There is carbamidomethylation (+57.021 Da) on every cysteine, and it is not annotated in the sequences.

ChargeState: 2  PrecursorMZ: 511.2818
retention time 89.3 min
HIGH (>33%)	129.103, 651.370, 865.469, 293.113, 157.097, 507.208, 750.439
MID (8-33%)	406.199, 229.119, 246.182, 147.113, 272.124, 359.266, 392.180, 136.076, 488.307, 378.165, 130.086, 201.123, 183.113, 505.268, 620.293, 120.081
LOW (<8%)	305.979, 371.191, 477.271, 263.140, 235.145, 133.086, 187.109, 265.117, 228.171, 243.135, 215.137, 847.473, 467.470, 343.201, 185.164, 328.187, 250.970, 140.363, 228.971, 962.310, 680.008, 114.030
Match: [Carbamyl]-LDVYEIVK
Confidence: 85%
Error: -0.1 ppm | Cleavages seen: 7 of 7 | Taxon: Clostridioides difficile | Observed mass: 1020.549 Da | Order taken from the database: none
Ion assignments: 129.103 -> a1; 130.086 -> y1-17; 136.076 -> imm. Y; 147.113 -> y1; 157.097 -> b1; 215.137 -> internal-EI-28; 228.171 -> y2-18; 235.145 -> internal-VY-28; 243.135 -> internal-EI; 246.182 -> y2; 263.140 -> internal-VY; 265.117 -> internal-YE-28; 272.124 -> b2; 293.113 -> internal-YE; 343.201 -> a3; 359.266 -> y3; 371.191 -> b3; 378.165 -> internal-DVY; 392.180 -> internal-VYE; 406.199 -> internal-YEI; 488.307 -> y4; 505.268 -> internal-VYEI; 507.208 -> internal-DVYE; 651.370 -> y5; 750.439 -> y6; 865.469 -> y7

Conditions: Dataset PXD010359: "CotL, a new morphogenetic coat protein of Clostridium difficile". Organism: Clostridioides difficile 630. The sample: strain: 630; material: spores; extract: total spore proteins, urea 8 M. Digestion protease: trypsin. The instrument in this experiment was Q Exactive HF; ions were fragmented by HCD.